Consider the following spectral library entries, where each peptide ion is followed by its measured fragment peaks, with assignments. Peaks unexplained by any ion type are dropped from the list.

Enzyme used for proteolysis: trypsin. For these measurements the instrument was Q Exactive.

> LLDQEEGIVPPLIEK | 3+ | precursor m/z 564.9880
102.055	52	immonium E
129.103	66	y1-H2O
130.087	48	y1-NH3
147.113	62	y1
183.149	79	int(PL-CO)
187.072	34	int(EG)
197.129	30	int(VP)
199.181	113	a2
211.145	139	int(PL)
227.176	62	b2
244.093	70	int(DQ)
258.108	33	int(QE)
258.146	50	y2-H2O
276.155	52	y2
300.155	35	int(EGI)
308.197	145	int(PPL)
316.114	36	int(EEG)
324.230	53	int(PLI)
373.136	39	int(DQE)
389.241	68	y3
421.283	133	int(PPLI)
453.273	35	int(PLIE)
502.323	35	y4
550.327	116	int(PPLIE)
599.380	248	y5
678.419	50	y6-H2O
696.431	999	y6
767.358	30	b7-H2O
785.363	62	b7
795.494	32	y7
Estimated probability: 0.99

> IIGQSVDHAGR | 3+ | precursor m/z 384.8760
101.071	134	immonium Q
110.072	235	immonium H
129.066	143	int(AG)
158.093	75	y1-NH3
175.119	128	y1
186.087	305	int(GQ)
199.181	495	a2
209.103	61	int(HA)
220.622	136	y4²⁺
227.176	57	b2
232.140	109	y2
253.094	88	int(DH)
255.109	143	int(GQS-H2O)
273.119	101	int(GQS)
278.135	82	y5²⁺
303.178	278	y3
324.129	40	int(DHA)
423.208	42	y4-NH3
440.237	844	y4
555.263	519	y5
654.333	230	y6
723.355	50	y7-H2O
741.364	999	y7
852.399	280	y8-NH3
926.440	126	y9
Estimated probability: 0.99

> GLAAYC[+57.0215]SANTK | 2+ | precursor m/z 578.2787
115.087	78	int(AA-CO)
129.103	80	y1-H2O
130.087	33	y1-NH3
133.043	74	immonium C(cam)
136.076	504	immonium Y
143.082	41	int(AA)
143.118	999	a2
147.113	67	y1
171.113	756	b2
207.114	79	int(AY-CO)
216.098	33	int(NT)
235.108	32	int(AY)
242.151	460	b3
248.070	31	int(C[+57.0215]S)
248.161	126	y2
301.098	47	int(C[+57.0215]SA-H2O)
319.109	49	int(C[+57.0215]SA)
324.102	82	int(YC[+57.0215])
344.194	30	y3-H2O
345.176	95	y3-NH3
362.206	163	y3
374.167	30	int(SANT)
395.139	36	int(AYC[+57.0215])
433.151	40	int(C[+57.0215]SAN)
433.241	101	y4
502.263	33	y5-H2O
503.250	30	y5-NH3
520.274	254	y5
663.281	43	y6-NH3
680.306	327	y6
843.369	298	y7
914.407	110	y8
985.450	74	y9
Estimated probability: 0.99